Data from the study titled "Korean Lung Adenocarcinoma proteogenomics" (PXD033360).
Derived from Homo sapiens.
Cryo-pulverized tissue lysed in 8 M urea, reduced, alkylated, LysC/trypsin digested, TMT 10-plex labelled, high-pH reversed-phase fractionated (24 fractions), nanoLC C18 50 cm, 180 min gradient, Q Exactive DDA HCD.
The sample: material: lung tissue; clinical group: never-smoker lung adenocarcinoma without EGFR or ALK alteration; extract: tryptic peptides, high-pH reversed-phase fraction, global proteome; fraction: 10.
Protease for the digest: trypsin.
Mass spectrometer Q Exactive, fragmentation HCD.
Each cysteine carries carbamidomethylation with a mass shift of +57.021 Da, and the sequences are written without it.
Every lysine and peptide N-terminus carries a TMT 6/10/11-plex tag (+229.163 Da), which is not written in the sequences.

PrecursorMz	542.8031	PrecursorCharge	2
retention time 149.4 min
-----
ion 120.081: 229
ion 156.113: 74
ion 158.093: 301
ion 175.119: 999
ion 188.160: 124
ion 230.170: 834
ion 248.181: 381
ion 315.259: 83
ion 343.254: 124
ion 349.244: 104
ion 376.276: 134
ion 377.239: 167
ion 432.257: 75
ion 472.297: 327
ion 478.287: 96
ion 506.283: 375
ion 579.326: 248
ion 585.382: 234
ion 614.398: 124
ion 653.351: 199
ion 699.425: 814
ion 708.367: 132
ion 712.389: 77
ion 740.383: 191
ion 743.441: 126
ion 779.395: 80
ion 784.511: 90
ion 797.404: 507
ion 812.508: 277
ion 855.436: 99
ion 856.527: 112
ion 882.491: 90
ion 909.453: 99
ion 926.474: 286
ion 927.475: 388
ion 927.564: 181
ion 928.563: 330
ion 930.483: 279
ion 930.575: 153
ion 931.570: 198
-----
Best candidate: FEFSGLR, 0.99
Chemical formula: C48[13C]4H78N11[15N]O13 | Theoretical neutral mass: 1083.5916 Da | Mass error: +0.1 ppm | Share of listed intensity explained: 47% | Protein match: Nck-associated protein 1-like (NCKAP1L, P55160) | Location: 480-486 | Neutral mass: 1083.592 Da | Order taken from the database: none
Peak identities: 120.08 (imm. F) | 158.09 (y1-NH3) | 175.12 (y1) | 230.17 (whole tag) | 349.24 (a1) | 377.24 (b1) | 432.26 (y4) | 478.29 (a2) | 506.28 (b2) | 579.33 (y5) | 653.35 (b3) | 708.37 (y6) | 712.39 (a4) | 740.38 (b4) | 779.40 (b5-H2O) | 797.40 (b5)